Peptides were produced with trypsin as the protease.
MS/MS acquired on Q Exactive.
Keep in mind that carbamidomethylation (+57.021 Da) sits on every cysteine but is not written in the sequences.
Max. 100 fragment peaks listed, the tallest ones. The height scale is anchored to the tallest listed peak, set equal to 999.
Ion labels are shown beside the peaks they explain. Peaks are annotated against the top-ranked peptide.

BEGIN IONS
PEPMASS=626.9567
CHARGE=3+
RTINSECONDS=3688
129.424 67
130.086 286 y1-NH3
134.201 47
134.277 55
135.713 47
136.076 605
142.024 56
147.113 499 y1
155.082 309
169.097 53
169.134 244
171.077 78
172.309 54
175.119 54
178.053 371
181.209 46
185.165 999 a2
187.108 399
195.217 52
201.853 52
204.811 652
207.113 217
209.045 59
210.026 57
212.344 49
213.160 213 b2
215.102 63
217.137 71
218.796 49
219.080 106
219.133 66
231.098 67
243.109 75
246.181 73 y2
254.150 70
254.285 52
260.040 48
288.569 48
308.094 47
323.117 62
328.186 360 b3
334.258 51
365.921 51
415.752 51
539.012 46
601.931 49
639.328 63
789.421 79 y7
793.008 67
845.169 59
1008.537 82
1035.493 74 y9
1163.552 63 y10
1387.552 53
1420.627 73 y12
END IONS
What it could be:
1) LVDMPCQDMHTSAFVK - 0.99
Formula: C80H127N21O25S3 | Monoisotopic mass: 1877.8474 Da | Cleavages seen: 8 of 15 | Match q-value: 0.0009